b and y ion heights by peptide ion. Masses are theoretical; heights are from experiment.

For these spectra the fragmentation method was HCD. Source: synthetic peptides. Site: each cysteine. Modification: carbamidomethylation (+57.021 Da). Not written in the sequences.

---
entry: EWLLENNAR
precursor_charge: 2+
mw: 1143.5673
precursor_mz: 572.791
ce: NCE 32
mz: [175.119,246.156,316.129,358.688,360.199,415.230,429.213,474.242,603.284,716.369,829.453]
i: [7,4,32,3,6,1,7,44,94,100,70]
ion: ["y1","y2","b2","y6++","y3","y7++","b3","y4","y5","y6","y7"]

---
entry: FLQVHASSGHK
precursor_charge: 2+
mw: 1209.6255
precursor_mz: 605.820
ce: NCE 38
mz: [147.113,261.160,284.172,341.193,362.180,389.218,411.714,428.225,488.287,515.257,532.286,586.294,625.346,696.383,723.353,822.422,927.468,950.480]
i: [59,40,18,5,27,72,7,16,5,53,17,73,10,16,100,49,6,29]
ion: ["y1","b2","y2","y3","y7++","b3","y8++","y4","b4","y5","y10++","y6","b5","b6","y7","y8","b9","y9"]

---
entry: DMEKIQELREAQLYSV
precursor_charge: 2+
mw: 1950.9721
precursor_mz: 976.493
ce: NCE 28
mz: [205.118,247.075,368.182,376.117,481.266,504.212,609.324,617.296,636.816,672.335,736.364,745.355,788.938,792.906,809.404,853.460,874.438,917.954,918.980,965.505,987.482,1078.589,1143.583,1207.632,1272.625,1335.690,1343.662,1448.774,1471.721,1584.805]
i: [17,15,10,20,6,12,5,30,3,14,100,10,13,97,2,5,68,39,9,15,4,15,8,14,4,30,9,11,7,4]
ion: ["y2","b2","y3","b3","y4","b4","y5","b5","b10++","b11++","b12++","b6","y13++","b13++","y7","y14++","b14++","b15++","y15++","y8","b8","y9","b9","y10","b10","y11","b11","y12","b12","b13"]

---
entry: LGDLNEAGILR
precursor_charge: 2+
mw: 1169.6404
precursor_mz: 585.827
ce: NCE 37
mz: [171.113,175.119,286.140,288.203,399.224,401.287,458.309,529.346,658.388,772.431,885.515,1000.542,1057.564]
i: [20,30,91,15,3,6,46,86,51,100,33,21,46]
ion: ["b2","y1","b3","y2","b4","y3","y4","y5","y6","y7","y8","y9","y10"]

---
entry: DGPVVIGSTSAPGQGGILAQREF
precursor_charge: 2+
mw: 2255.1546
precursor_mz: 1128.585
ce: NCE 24
mz: [270.108,369.177,451.230,468.245,579.289,581.329,636.838,638.351,650.326,725.383,763.410,826.430,838.424,876.494,894.966,913.463,933.515,944.500,981.524,984.500,990.537,1042.560,1046.045,1071.071,1118.595,1175.617,1266.632,1272.670,1343.707,1430.739,1531.786,1675.840]
i: [7,34,15,86,20,52,3,16,27,13,21,12,3,3,18,9,6,13,2,25,19,9,4,3,3,4,4,100,15,10,2,1]
ion: ["b3","b4","y3","b5","y4","b6","y12++","b7","y5","b8","y6","b9","y17++","y7","y18++","b10","y8","y19++","b21++","b11","y9","y21++","b22++","y22++","y10","y11","b14","y12","y13","y14","y15","y17"]